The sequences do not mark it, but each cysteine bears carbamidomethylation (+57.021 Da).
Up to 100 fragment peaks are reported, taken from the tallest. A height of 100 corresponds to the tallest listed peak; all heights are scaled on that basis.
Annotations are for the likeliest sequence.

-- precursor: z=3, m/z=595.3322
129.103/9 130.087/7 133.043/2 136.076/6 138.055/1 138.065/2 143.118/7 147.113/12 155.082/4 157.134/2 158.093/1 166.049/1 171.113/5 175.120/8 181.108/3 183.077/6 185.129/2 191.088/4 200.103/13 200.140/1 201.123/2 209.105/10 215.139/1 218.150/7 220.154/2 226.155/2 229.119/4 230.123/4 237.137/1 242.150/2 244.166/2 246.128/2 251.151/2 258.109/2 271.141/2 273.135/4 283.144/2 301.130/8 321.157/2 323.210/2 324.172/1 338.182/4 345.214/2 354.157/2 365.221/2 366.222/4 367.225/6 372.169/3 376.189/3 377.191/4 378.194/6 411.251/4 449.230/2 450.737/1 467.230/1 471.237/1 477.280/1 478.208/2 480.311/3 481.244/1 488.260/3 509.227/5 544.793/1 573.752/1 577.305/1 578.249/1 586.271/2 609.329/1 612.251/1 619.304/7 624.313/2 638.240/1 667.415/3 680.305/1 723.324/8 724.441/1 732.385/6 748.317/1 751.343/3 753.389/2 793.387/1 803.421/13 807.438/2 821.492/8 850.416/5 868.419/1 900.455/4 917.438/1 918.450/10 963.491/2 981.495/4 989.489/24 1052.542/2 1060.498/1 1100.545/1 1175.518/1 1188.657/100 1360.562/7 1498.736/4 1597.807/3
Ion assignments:
m/z 147.113: y1
m/z 345.214: y3
m/z 667.415: y6
m/z 724.441: y7
m/z 821.492: y8
m/z 411.251: y8^2
m/z 807.438: y16^2
m/z 171.113: b2
m/z 242.150: b3
m/z 751.343: b8
m/z 850.416: b9
m/z 963.491: b10
m/z 129.103: y1-18
m/z 130.087: y1-17
m/z 481.244: b6-18
m/z 143.118: a2
Shortlist: {"AVAAADHDVLPGPPKPTK": "90%"}
Modified residues: none
Matched intensity: 16%
Cleavages seen: 9 of 17
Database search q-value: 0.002
Precursor neutral mass: 1782.975 Da

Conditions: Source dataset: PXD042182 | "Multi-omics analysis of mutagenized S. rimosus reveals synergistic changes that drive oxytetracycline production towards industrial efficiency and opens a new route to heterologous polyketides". Sample organism: Streptomyces rimosus subsp. rimosus. The peptides result from digestion with trypsin. Acquisition instrument: Q Exactive HF. The peak lists were processed by MaxQuant, which moves fragments of known charge to their 1+ m/z.